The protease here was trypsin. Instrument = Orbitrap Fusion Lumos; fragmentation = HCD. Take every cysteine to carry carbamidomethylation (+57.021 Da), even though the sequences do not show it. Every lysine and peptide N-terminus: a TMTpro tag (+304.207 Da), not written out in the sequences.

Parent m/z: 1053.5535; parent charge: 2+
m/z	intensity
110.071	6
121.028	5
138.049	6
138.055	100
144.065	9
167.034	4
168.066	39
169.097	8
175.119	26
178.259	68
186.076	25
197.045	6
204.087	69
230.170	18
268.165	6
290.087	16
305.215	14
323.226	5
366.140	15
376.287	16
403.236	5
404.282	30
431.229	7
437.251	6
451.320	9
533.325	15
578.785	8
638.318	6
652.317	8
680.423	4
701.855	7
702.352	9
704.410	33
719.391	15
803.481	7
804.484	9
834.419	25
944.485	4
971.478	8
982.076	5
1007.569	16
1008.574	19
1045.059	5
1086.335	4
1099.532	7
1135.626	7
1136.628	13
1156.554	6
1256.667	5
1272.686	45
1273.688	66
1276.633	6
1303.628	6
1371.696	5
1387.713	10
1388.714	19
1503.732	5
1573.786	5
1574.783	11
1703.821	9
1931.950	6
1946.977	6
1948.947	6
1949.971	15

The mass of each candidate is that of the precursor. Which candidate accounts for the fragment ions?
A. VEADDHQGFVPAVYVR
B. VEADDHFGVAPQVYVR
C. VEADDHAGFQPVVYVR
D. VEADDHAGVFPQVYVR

Best fit: A
Matched b and y ions stand at 20 for A, 12 for B, 14 for C and 14 for D.

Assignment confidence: secure, 99%
Fragment assignments:
- imm H, 110.071
- y1, 175.119
- int VPA, 268.165
- tag ion, 305.215
- a1, 376.287
- b1, 404.282
- int PAVY, 431.229
- y3, 437.251
- b2, 533.325
- b8²⁺, 578.785
- b9²⁺, 652.317
- b10²⁺, 701.855
- b10²⁺ isotope, 702.352
- y6, 704.410
- b4, 719.391
- y7, 803.481
- b5, 834.419
- b6, 971.478
- y9, 1007.569
- y9 isotope, 1008.574
- b7, 1099.532
- y10, 1135.626
- b8, 1156.554
- y11, 1272.686
- y11 isotope, 1273.688
- b9, 1303.628
- y12, 1387.713
- y14, 1573.786